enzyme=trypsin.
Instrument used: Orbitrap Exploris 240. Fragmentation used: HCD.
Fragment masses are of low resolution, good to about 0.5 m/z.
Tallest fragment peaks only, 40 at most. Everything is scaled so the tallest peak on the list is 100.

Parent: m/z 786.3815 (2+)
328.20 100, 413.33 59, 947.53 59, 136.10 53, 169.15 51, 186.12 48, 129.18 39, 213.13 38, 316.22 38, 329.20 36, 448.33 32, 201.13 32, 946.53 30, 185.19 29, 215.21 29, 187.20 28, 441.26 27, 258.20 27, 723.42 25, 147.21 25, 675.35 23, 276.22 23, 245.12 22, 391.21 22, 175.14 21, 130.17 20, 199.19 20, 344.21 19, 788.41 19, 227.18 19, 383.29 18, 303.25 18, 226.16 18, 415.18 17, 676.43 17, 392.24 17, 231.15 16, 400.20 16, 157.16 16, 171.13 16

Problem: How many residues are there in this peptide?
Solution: Residues: 15.

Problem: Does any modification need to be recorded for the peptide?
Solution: Nope.

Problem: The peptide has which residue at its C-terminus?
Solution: K = lysine.

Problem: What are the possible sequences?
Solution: GQPDDISAINLGDEK
Confidence in the match: 0.99

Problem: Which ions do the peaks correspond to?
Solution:
b2-17	169.15
b2	186.12
y1-18	129.18
y4	448.33
y9	946.53
y2-18	258.20
y1	147.21
y6	675.35
y2	276.22
y3	391.21
y7	788.41